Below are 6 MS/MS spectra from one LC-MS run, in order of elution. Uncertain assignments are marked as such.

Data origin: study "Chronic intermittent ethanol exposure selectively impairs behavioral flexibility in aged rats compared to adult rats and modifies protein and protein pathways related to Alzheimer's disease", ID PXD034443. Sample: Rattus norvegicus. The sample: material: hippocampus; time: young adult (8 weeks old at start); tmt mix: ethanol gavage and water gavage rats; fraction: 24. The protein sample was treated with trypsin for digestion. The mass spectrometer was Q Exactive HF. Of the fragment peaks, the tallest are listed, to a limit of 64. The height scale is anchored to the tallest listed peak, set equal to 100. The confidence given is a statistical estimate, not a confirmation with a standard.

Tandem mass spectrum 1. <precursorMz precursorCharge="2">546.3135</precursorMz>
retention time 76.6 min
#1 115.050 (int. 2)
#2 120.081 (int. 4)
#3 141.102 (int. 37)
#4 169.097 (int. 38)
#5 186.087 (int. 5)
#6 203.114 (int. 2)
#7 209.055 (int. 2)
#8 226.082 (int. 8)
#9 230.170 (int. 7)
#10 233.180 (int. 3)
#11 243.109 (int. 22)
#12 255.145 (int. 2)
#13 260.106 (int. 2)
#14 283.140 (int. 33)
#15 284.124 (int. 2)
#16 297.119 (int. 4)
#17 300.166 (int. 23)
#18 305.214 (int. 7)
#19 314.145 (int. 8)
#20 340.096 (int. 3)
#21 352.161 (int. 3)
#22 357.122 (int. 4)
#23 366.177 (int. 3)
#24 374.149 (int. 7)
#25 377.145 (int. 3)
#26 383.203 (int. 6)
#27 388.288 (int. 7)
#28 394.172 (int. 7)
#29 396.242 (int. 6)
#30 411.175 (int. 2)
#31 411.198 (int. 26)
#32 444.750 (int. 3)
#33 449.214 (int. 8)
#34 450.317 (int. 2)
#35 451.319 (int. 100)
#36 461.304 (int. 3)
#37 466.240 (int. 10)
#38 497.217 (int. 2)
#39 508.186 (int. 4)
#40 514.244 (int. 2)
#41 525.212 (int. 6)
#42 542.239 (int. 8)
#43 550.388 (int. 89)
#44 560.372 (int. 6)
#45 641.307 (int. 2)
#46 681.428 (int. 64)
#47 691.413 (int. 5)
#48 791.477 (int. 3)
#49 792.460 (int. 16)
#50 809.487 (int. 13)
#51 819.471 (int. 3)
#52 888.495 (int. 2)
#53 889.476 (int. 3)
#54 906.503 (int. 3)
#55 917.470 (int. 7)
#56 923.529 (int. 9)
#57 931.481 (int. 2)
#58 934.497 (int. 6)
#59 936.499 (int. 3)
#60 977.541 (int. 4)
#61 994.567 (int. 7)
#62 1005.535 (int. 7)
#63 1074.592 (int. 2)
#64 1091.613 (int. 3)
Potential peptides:
1. PANQMVK(+304.21) (prob. 99%)
Modified residues: a TMTpro tag on K7; Formula: C41[13C]7H83N11[15N]2O13S
Fragment assignments: a2 at 141.102, b2 at 169.097, int(AN) at 186.087, int(NQ) at 243.109, a3 at 255.145, int(QM) at 260.106, b3 at 283.140, whole tag at 305.214, int(ANQ) at 314.145, int(NQM) at 374.149, a4 at 383.203, b4-17 at 394.172, b4 at 411.198, y1 at 451.319, a5 at 514.244, b5-17 at 525.212, b5 at 542.239, y2 at 550.388, b6 at 641.307, y3 at 681.428, y4-18 at 791.477, y4-17 at 792.460, y4 at 809.487, y5-17 at 906.503, y5 at 923.529, y6-17 at 977.541, y6 at 994.567, precursor at 1091.613

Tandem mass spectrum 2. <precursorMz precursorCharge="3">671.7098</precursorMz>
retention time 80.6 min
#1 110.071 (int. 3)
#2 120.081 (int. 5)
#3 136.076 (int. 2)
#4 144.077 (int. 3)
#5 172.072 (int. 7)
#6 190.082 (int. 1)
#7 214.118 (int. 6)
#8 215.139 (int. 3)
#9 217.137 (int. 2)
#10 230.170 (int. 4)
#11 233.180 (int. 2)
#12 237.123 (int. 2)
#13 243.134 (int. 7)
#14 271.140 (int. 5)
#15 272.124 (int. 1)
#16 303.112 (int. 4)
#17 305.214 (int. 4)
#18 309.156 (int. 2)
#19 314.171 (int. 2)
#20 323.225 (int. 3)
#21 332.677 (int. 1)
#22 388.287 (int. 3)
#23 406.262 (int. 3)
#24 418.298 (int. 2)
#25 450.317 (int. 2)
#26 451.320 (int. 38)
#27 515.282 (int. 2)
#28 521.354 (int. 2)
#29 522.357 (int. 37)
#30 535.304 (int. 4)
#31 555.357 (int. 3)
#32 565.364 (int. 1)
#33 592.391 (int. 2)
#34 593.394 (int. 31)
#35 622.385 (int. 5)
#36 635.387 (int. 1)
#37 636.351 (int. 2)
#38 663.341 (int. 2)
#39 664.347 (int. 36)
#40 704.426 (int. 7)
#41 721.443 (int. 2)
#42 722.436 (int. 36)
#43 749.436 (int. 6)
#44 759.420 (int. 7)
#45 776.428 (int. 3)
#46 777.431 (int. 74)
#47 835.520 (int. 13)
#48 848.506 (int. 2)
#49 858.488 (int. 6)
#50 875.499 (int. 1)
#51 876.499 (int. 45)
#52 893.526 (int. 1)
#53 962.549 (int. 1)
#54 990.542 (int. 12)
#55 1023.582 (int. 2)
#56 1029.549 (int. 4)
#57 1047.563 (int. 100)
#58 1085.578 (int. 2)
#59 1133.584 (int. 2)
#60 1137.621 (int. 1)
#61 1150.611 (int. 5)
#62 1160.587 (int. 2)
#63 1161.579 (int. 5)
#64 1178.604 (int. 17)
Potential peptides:
1. (+304.21)-TEEIVNGMIEAAK(+304.21) (prob. 99%)
Modified residues: a TMTpro tag on the N-terminus and a TMTpro tag on K13; Formula: C75[13C]14H151N17[15N]4O28S; Protein's organism: Rattus norvegicus
Fragment assignments: int(NG-28) at 144.077, int(NG) at 172.072, int(VN) at 214.118, int(EI-28) at 215.139, int(EI) at 243.134, int(VNG) at 271.140, int(EAA) at 272.124, int(NGM) at 303.112, whole tag at 305.214, int(IEA) at 314.171, b1 at 406.262, y1 at 451.320, y2 at 522.357, b2 at 535.304, y3 at 593.394, a3 at 636.351, b3 at 664.347, y4-18 at 704.426, y4 at 722.436, a4 at 749.436, b4-18 at 759.420, b4 at 777.431, y5 at 835.520, a5 at 848.506, b5-18 at 858.488, b5 at 876.499, a6 at 962.549, b6 at 990.542, y7 at 1023.582, b7-18 at 1029.549, b7 at 1047.563, y8 at 1137.621, a8 at 1150.611, b8-18 at 1160.587, b8-17 at 1161.579, b8 at 1178.604

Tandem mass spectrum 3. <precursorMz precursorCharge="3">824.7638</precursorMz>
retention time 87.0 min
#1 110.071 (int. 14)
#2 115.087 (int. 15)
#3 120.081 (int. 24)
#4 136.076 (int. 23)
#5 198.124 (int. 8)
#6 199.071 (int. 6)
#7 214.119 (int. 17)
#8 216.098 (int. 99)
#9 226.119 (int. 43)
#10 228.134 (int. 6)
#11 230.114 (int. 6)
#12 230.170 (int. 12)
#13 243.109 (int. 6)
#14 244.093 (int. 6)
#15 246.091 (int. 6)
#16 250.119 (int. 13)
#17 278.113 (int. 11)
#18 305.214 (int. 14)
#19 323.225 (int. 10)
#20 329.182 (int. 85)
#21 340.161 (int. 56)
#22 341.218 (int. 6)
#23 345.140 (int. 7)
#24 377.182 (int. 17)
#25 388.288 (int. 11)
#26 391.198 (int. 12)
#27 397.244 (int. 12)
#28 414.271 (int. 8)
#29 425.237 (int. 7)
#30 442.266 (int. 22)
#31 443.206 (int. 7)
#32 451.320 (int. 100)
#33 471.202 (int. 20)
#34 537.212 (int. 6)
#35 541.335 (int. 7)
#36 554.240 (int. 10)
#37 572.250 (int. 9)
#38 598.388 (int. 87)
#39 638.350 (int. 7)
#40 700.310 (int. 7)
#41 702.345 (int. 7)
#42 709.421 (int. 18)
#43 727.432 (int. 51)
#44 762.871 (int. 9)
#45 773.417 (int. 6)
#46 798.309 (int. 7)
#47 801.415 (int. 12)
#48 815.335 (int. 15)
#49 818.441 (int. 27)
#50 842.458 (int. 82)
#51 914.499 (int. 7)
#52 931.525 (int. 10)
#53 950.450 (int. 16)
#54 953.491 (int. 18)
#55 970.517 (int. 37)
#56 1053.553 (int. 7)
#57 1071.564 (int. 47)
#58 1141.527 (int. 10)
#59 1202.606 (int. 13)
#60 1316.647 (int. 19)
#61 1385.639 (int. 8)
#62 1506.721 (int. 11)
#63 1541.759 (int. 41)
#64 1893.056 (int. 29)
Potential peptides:
1. TNLIVNYLPQNMTQDEFK(+304.21) (prob. 99%)
Modified residues: a TMTpro tag on K18; Formula: C104[13C]7H175N25[15N]2O34S; Protein's organism: Rattus norvegicus
Fragment assignments: imm. F at 120.081, imm. Y at 136.076, int(PQ-28) at 198.124, b2-17 at 199.071, int(VN) at 214.119, b2 at 216.098, int(PQ) at 226.119, int(NL) at 228.134, int(TQ) at 230.114, int(QN) at 243.109, int(QD) at 244.093, int(NM) at 246.091, int(NY-28) at 250.119, int(NY) at 278.113, whole tag at 305.214, b3 at 329.182, int(PQN) at 340.161, int(NLI) at 341.218, int(TQD) at 345.140, int(VNY) at 377.182, int(NYL) at 391.198, a4 at 414.271, b4-17 at 425.237, b4 at 442.266, y1 at 451.320, int(PQNM) at 471.202, b5 at 541.335, int(PQNMT) at 572.250, y2 at 598.388, b6-17 at 638.350, int(PQNMTQ) at 700.310, y3-18 at 709.421, y3 at 727.432, y10-17^2 at 762.871, b7-17 at 801.415, b7 at 818.441, y4 at 842.458, b8-17 at 914.499, b8 at 931.525, y5-17 at 953.491, y5 at 970.517, y6-18 at 1053.553, y6 at 1071.564, y7 at 1202.606, y8 at 1316.647, y10 at 1541.759

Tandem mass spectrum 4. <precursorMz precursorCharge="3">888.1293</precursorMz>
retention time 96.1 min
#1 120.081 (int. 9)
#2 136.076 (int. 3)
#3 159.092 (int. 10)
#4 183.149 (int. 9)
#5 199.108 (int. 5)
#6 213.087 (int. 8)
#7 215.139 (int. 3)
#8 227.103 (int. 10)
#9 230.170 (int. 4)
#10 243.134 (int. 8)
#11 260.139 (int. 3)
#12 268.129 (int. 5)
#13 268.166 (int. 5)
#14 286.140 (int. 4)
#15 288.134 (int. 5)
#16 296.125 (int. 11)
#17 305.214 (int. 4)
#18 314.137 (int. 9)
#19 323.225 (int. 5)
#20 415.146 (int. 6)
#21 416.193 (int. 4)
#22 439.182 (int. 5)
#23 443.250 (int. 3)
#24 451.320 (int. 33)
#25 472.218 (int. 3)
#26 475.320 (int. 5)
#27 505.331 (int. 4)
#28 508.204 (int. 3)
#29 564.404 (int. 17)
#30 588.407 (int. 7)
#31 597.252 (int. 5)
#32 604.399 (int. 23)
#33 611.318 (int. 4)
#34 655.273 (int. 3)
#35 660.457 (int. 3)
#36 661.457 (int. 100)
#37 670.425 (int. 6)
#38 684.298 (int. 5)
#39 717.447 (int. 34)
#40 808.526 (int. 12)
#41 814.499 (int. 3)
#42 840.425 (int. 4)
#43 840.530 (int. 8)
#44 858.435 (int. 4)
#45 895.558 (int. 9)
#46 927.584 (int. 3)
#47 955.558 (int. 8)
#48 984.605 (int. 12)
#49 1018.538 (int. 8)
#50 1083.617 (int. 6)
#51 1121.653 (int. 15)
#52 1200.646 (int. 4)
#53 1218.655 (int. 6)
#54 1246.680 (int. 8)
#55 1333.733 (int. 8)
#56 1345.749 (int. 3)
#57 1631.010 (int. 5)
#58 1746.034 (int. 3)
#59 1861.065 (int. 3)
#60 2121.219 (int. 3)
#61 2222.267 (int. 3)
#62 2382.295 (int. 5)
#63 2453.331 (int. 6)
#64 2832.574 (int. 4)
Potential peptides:
1. LEVTWQTPSTWPDPESFPLK(+304.21) (prob. 99%)
Modified residues: a TMTpro tag on K20; Formula: C119[13C]7H185N25[15N]2O36; Protein's organism: Rattus norvegicus
Fragment assignments: imm. F at 120.081, imm. W at 159.092, int(TP) at 199.108, int(PD) at 213.087, a2 at 215.139, int(PE) at 227.103, b2 at 243.134, int(TW-28) at 260.139, int(TPS-18) at 268.129, int(TPS) at 286.140, int(TW) at 288.134, int(PES-18) at 296.125, whole tag at 305.214, int(PES) at 314.137, int(TWQ) at 416.193, int(PDPE) at 439.182, b4 at 443.250, y1 at 451.320, int(PSTW) at 472.218, y2 at 564.404, b5-18 at 611.318, y3 at 661.457, int(PSTWPD) at 684.298, y4 at 808.526, b7-18 at 840.425, b7 at 858.435, y5 at 895.558, y7 at 1121.653, y9 at 1333.733

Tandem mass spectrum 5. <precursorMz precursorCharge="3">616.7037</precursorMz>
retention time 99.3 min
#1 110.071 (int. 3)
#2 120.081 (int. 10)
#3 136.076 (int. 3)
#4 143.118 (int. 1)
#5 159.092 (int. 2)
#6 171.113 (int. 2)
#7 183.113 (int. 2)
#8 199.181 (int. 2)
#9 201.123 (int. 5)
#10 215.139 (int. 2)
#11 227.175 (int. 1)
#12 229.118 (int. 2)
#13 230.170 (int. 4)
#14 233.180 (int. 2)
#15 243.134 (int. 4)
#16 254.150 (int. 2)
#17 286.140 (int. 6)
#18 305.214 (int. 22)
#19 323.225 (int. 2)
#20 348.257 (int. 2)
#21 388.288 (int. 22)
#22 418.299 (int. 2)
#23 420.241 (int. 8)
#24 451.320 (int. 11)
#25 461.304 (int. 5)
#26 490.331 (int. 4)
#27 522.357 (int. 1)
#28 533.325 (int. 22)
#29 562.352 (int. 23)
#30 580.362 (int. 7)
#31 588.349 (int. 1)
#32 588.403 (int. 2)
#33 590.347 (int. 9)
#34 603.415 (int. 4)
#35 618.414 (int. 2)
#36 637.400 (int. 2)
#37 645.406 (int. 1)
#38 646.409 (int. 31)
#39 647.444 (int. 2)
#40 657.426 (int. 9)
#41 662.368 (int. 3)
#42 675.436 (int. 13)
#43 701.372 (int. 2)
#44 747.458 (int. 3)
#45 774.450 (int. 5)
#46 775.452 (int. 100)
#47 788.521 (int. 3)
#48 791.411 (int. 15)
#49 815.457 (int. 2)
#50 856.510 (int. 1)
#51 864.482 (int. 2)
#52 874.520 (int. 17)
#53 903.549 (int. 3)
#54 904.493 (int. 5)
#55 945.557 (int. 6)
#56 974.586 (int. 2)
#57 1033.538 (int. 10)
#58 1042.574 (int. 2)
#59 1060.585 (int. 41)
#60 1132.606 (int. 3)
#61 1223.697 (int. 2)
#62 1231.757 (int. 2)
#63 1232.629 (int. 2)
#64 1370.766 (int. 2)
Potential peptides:
1. (+304.21)-DLLEVADILE(-18.01)K(+304.21) (prob. 80%)
2. another sequence or form (prob. 20%)
Fragment assignments: int(VA-28) at 143.118, int(VA) at 171.113, int(LL-28) at 199.181, int(EV-28) at 201.123, int(LE-28) at 215.139, int(LL) at 227.175, int(EV) at 229.118, int(LE) at 243.134, int(VAD) at 286.140, whole tag at 305.214, b1 at 420.241, y1 at 451.320, b2 at 533.325, y2 at 562.352, a3 at 618.414, b3 at 646.409, y3-18 at 657.426, y3 at 675.436, a4 at 747.458, b4 at 775.452, y4 at 788.521, b5-18 at 856.510, b5 at 874.520, y5 at 903.549, b6 at 945.557, y6 at 974.586, b7-18 at 1042.574, b7 at 1060.585

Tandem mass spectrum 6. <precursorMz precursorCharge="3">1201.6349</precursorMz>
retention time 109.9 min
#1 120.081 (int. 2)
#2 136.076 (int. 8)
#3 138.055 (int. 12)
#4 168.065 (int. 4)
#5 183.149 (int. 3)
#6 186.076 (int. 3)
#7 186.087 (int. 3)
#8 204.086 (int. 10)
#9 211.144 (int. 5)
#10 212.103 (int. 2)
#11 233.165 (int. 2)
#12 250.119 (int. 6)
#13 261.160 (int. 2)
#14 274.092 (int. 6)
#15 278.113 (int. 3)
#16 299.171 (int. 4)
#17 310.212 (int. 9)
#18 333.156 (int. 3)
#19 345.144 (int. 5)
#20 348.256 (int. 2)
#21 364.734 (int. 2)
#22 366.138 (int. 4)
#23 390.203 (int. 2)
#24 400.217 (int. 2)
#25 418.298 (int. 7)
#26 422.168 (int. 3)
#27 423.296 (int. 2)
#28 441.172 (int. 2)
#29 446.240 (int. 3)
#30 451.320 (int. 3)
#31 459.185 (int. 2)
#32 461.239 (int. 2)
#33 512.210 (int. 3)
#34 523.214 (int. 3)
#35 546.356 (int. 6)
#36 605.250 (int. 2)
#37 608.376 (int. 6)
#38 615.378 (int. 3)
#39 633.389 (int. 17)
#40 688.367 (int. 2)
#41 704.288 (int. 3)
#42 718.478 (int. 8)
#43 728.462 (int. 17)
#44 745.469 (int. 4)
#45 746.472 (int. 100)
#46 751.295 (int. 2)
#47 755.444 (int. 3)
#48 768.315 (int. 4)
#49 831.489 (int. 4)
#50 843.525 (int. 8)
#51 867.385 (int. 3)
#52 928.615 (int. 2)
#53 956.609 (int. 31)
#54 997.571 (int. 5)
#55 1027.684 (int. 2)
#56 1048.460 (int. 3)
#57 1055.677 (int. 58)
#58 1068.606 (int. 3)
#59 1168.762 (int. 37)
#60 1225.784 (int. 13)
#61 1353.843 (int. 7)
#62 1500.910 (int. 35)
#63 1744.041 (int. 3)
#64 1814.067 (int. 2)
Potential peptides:
1. (+304.21)-IQSIPLVIGQFLEAVDQNTAIVGSTTGSNYY (prob. 99%)
Modified residues: a TMTpro tag on the N-terminus; Formula: C156[13C]7H257N37[15N]2O52; Protein's organism: Rattus norvegicus
Fragment assignments: imm. F at 120.081, imm. Y at 136.076, int(IP-28) at 183.149, int(GQ) at 186.087, int(IP) at 211.144, int(FL-28) at 233.165, int(NY-28) at 250.119, int(FL) at 261.160, int(NY) at 278.113, int(IGQ) at 299.171, int(PLV) at 310.212, int(GQF) at 333.156, y2 at 345.144, int(FLE) at 390.203, int(NTAI) at 400.217, b1 at 418.298, int(GSNY) at 422.168, int(IPLV) at 423.296, int(IGQF) at 446.240, y3 at 459.185, int(FLEA) at 461.239, b2 at 546.356, int(PLVIGQ) at 608.376, b3-18 at 615.378, b3 at 633.389, y6 at 704.288, a4 at 718.478, b4-18 at 728.462, b4 at 746.472, b5 at 843.525, a6 at 928.615, b6 at 956.609, a7 at 1027.684, y10 at 1048.460, b7 at 1055.677, b8 at 1168.762, b9 at 1225.784, b10 at 1353.843, b11 at 1500.910, b14 at 1814.067